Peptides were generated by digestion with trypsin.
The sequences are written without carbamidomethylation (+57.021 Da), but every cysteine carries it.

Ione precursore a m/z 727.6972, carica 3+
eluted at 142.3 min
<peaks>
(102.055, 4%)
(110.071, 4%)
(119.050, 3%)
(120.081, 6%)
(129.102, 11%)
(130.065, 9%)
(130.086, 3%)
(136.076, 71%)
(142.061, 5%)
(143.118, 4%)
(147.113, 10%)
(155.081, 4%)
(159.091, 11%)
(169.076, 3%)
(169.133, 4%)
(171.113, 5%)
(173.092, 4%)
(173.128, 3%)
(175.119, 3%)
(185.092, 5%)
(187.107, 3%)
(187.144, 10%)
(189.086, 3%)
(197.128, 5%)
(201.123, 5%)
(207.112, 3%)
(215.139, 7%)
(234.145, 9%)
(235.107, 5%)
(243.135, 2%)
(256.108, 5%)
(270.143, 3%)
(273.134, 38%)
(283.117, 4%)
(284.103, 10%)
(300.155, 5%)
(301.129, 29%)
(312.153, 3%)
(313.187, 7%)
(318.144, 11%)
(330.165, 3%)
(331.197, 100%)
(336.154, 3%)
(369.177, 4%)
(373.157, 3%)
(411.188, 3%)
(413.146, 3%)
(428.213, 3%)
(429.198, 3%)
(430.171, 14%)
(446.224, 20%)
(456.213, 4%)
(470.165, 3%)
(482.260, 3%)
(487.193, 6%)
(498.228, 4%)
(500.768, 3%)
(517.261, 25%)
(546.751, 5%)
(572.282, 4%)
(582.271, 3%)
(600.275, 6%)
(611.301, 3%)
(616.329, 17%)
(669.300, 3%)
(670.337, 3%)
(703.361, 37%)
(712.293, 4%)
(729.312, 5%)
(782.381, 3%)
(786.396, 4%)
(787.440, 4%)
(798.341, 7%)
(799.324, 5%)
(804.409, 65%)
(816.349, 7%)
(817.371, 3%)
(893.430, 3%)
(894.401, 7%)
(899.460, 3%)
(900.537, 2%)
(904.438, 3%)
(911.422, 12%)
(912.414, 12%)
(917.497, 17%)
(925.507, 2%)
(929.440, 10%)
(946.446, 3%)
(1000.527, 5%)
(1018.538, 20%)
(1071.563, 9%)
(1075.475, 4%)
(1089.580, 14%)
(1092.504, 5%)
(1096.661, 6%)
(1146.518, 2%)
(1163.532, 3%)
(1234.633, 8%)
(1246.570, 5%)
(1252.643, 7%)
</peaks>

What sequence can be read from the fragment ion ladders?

For precursor m/z 727.6972 and charge 3+: neutral mass 2180.070 Da.

The y series is read from the C-terminus and starts from water plus a proton (19.018):
y1 147.113: +128.095 = K
y2 234.145: +87.032 = S
y3 331.197: +97.052 = P
y4 446.224: +115.027 = D
y5 517.261: +71.037 = A
y6 616.329: +99.068 = V
y7 703.361: +87.032 = S
y8 804.409: +101.048 = T
y9 917.497: +113.088 = L/I
y10 1018.538: +101.041 = T
y11 1089.580: +71.042 = A
y12 1252.643: +163.063 = Y
Subtract the last y ion from the whole peptide (MH+): 928.43 = a gap (residues unknown)

b-ion ladder, read starting at the N-terminus, from a single proton (1.007):
b2 301.129: +300.122 = tentatively H + Y, or N + W, order unknown
b3 430.171: +129.042 = E
b4 487.193: +57.022 = G
b5 600.275: +113.082 = L/I
b6 729.312: +129.037 = E
b7 816.349: +87.037 = S
b8 929.440: +113.091 = L/I
b9 1092.504: +163.064 = Y
b10 1163.532: +71.028 = A

Result: <gap 300.122>EGLESLYATLTSVADPSK, incomplete where a mass is shown. Read L as L or I.

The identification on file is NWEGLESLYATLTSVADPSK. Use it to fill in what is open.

NW accounts for the 300.122 gap (calc. 300.122).
Its calculated mass is 2180.064 Da, and the precursor gives 2180.070.

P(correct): 0.99
Labelled peaks: 147.113 = y1 +K | 234.145 = y2 +S | 331.197 = y3 +P | 446.224 = y4 +D | 517.261 = y5 +A | 616.329 = y6 +V | 703.361 = y7 +S | 804.409 = y8 +T | 917.497 = y9 +L | 1018.538 = y10 +T | 1089.580 = y11 +A | 1252.643 = y12 +Y | 301.129 = b2 +NW | 430.171 = b3 +E | 487.193 = b4 +G | 600.275 = b5 +L | 729.312 = b6 +E | 816.349 = b7 +S | 929.440 = b8 +L | 1092.504 = b9 +Y | 1163.532 = b10 +A | 129.102 = y1-H2O | 130.086 = y1-NH3 | 313.187 = y3-H2O | 428.213 = y4-H2O | 429.198 = y4-NH3 | 300.155 = y6-NH3²⁺ | 786.396 = y8-H2O | 1000.527 = y10-H2O | 500.768 = y10-H2O²⁺ | 1071.563 = y11-H2O | 1234.633 = y12-H2O | 283.117 = b2-H2O | 284.103 = b2-NH3 | 413.146 = b3-NH3 | 470.165 = b4-NH3 | 582.271 = b5-H2O | 712.293 = b6-NH3 | 798.341 = b7-H2O | 799.324 = b7-NH3 | 911.422 = b8-H2O | 912.414 = b8-NH3 | 1075.475 = b9-NH3 | 1146.518 = b10-NH3 | 1246.570 = b11-H2O | 273.134 = a2 | 572.282 = a5 | 143.118 = internal GL-CO | 155.081 = internal AT-H2O | 171.113 = internal GL | 173.092 = internal AT | 173.128 = internal SL-CO | 185.092 = internal PS | 187.107 = internal SV | 187.144 = internal TL-CO | 189.086 = internal TS | 197.128 = internal TL-H2O | 201.123 = internal SL | 207.112 = internal YA-CO | 215.139 = internal TL | 235.107 = internal YA | 243.135 = internal LE | 312.153 = internal LES-H2O | 318.144 = internal YAT-H2O | 330.165 = internal LES | 336.154 = internal YAT | 102.055 = imm. E | 136.076 = imm. Y | 159.091 = imm. W